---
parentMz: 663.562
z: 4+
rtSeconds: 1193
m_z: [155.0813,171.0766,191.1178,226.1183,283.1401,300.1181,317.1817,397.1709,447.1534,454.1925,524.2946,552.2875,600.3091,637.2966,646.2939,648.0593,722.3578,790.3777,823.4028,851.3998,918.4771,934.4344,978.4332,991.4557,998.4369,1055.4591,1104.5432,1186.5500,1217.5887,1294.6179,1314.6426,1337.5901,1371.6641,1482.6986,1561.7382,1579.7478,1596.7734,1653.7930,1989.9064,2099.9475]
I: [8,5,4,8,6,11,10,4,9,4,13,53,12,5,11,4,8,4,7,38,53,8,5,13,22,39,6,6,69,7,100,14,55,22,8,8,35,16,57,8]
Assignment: RGPP[Oxidation]GAP[Oxidation]GEM[Oxidation]GPQGPP[Oxidation]GEP[Oxidation]GFRGAP[Oxidation]GK - 35%; else other - 65%
Fragment matches: 155.0813 is internal GP, 171.0766 is internal P[Oxidation]G, 226.1183 is internal PQ, 283.1401 is internal GPQ, 300.1181 is internal P[Oxidation]GE, 317.1817 is y3, 397.1709 is internal PP[Oxidation]GE, 447.1534 is internal P[Oxidation]GEM[Oxidation], 524.2946 is a6, 552.2875 is b6, 722.3578 is b8, 790.3777 is y16-NH3++, 823.4028 is a9, 851.3998 is b9, 918.4771 is y9, 934.4344 is b10-CH4SO, 991.4557 is b11-CH4SO, 998.4369 is b10, 1055.4591 is b11, 1104.5432 is y11, 1217.5887 is y12, 1314.6426 is y13, 1337.5901 is b14, 1371.6641 is y14, 1482.6986 is y15-NH3, 1579.7478 is y16-NH3, 1596.7734 is y16, 1653.7930 is y17, 2099.9475 is y21

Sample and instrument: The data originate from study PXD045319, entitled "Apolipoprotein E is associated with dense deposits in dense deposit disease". The analysed material came from Homo sapiens. The sample: material: laser-microdissected glomeruli (FFPE kidney biopsy); clinical group: C3 glomerulonephritis. Enzyme used for proteolysis: trypsin.